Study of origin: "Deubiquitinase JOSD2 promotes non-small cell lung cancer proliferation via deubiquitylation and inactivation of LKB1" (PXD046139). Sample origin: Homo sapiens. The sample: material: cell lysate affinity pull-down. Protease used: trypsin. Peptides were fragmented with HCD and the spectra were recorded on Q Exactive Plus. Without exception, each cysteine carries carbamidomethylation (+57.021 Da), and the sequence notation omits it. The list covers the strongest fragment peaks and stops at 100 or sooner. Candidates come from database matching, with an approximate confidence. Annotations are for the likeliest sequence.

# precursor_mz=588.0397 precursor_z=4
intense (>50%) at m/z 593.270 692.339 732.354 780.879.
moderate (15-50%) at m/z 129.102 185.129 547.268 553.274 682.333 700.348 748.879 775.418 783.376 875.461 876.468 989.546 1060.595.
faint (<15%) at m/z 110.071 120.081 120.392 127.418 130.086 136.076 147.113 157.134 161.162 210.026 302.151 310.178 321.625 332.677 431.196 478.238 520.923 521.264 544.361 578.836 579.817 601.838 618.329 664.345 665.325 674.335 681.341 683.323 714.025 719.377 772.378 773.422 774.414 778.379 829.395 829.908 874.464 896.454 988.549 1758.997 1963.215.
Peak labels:
692.34 → b5
732.35 → y12++
780.88 → y13++
593.27 → b4
748.88 → y13-CH4SO++
129.10 → y1-H2O
783.38 → y6
553.27 → y14+++
682.33 → y5
664.35 → a5
110.07 → imm(H)
120.08 → imm(F)
147.11 → y1
829.40 → y14++
136.08 → imm(Y)
772.38 → b6-NH3
520.92 → y13+++
896.45 → y7
719.38 → y6-CH4SO
478.24 → b3
431.20 → internal PGFE
130.09 → y1-NH3
618.33 → y5-CH4SO
674.34 → b5-H2O
302.15 → internal PGF
310.18 → y2
Call: KYWDVPPPGFEHITPM(+15.99)QYK, probability 0.99
Formula: C112H157N25O29S
Calculated monoisotopic mass: 2348.1300 Da
Protein: Splicing factor U2AF 65 kDa subunit (U2AF2, P26368)
Residues: 90-108
Taxon: Homo sapiens
Measured neutral mass: 2348.130 Da
Order not shown by the fragments: K1-W3, P8-H12, P15-Q17